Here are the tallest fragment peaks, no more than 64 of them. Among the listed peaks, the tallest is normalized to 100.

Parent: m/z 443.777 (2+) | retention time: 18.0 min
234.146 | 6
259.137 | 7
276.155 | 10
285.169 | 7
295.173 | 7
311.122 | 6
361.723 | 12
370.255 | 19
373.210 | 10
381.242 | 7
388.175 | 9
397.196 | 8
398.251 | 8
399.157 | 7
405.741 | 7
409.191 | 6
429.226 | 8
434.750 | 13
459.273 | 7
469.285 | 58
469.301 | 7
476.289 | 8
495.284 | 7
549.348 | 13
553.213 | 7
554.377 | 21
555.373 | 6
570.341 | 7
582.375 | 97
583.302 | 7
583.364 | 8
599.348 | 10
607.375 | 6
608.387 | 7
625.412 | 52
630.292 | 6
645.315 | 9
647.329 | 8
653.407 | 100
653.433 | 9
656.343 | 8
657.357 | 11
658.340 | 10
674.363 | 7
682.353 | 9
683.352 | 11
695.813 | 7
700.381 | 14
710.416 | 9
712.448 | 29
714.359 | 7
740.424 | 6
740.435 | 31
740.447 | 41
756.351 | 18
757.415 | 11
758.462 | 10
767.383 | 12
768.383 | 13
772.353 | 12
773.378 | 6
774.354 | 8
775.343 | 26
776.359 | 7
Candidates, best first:
  RQLALASK: 95%
PTMs: none
Formula: C38H71N13O11
Calculated mass: 885.5396 Da
Explained intensity: 42%
Protein match: Uncharacterized protein (NEF87_001880, A0ABY6HQ04)
Location: 131-138
Protein's organism: Candidatus Lokiarchaeum
Neutral mass: 885.539 Da
Assignments:
| m/z | ion |
|---|---|
| 234.15 | y2 |
| 285.17 | b2 |
| 361.72 | b7-H2O++ |
| 370.26 | a3 |
| 398.25 | b3 |
| 469.29 | b4 |
| 554.38 | a5 |
| 582.38 | b5 |
| 653.41 | b6 |
| 712.45 | y7-H2O |
| 740.45 | b7 |

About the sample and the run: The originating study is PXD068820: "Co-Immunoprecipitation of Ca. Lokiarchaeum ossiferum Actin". The sample was taken from Candidatus Lokiarchaeum ossiferum. Recorded for this sample: material: formaldehyde-crosslinked cell lysate; treatment: IgG beads (control); extract: immunoprecipitation, on-bead digest. Enzyme: trypsin. Mass spectrometer used: timsTOF HT.